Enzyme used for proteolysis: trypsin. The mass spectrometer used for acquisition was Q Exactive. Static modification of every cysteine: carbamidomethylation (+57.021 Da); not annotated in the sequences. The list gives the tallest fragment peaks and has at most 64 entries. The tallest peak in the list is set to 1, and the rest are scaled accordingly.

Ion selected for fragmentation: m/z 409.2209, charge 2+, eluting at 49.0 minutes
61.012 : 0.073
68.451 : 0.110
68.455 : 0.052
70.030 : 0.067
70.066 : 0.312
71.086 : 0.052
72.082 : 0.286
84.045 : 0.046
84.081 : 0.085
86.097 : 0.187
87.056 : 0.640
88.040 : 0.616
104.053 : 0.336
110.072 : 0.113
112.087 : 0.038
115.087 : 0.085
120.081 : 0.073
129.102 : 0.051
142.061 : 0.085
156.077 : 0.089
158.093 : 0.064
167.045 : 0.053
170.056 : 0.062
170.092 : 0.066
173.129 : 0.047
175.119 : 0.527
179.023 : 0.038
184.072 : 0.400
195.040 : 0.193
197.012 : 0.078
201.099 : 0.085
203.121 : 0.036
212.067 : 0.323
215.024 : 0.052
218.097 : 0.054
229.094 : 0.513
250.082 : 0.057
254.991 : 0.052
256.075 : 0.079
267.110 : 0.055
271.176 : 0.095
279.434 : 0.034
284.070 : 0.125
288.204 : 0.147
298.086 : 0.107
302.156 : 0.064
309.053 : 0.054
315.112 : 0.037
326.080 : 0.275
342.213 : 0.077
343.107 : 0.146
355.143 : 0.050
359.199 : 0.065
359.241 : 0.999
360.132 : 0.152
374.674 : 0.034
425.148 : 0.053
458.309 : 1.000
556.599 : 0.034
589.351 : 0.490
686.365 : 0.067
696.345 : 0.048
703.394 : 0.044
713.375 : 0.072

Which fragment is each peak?
72.082 [Imm-V], 86.097 [Imm-L/I], 87.056 [a(1)], 104.053 [Imm-M], 112.087 [Imm-R-17], 158.093 [y(1)-17], 175.119 [y(1)], 201.099 [a(2)], 212.067 [b(2)-17], 229.094 [b(2)], 271.176 [y(2)-17], 288.204 [y(2)], 302.156 [int. MVA], 342.213 [y(3)-17], 343.107 [b(3)-17], 359.241 [y(3)], 360.132 [b(3)], 458.309 [y(4)], 589.351 [y(5)], 686.365 [y(6)-17], 703.394 [y(6)]

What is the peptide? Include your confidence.
NNMVALR
Chance of being right: 0.99
Alternative assignments: none